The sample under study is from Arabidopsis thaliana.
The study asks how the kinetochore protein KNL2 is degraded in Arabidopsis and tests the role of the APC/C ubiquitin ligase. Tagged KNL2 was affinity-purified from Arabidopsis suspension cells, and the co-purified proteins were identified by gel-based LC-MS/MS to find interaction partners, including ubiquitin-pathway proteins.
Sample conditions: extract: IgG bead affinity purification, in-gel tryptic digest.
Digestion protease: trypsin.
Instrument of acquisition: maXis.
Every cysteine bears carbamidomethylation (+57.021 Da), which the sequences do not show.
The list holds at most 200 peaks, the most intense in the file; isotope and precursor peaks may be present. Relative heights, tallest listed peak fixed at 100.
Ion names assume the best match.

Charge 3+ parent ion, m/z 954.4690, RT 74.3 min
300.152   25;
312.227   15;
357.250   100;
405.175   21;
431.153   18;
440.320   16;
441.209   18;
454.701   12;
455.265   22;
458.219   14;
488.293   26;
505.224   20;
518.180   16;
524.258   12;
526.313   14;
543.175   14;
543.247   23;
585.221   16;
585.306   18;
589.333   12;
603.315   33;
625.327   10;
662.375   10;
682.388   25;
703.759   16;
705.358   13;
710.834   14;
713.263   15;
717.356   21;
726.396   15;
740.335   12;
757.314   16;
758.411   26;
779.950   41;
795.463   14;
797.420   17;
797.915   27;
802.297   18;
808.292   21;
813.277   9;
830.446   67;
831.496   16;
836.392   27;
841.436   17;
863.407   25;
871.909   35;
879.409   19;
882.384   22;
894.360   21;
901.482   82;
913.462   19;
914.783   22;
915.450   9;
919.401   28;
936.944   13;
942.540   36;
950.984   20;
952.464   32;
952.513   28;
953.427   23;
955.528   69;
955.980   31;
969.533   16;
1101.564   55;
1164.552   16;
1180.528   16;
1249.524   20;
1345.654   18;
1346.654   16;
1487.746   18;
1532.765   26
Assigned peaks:
- y3, 357.250
- y4, 488.293
- y5, 603.315
- y6, 717.356
- y7, 830.446
- y8, 901.482
- y10, 1101.564
- b4, 455.265
- b6, 682.388
- b7, 795.463
- b8, 942.540
- b13, 1487.746
- y5-H2O, 585.306
Peptide: VLNQLNLFSEDDVDSAAEALNDMPIK (prob. 90%)
Calculated monoisotopic mass: 2860.3801 Da | Matched intensity: 31% | Observed mass: 2860.385 Da | Order taken from the database: V1-Q4, L5-N6, S9-V13, D14-A16, A17-E18, P24-K26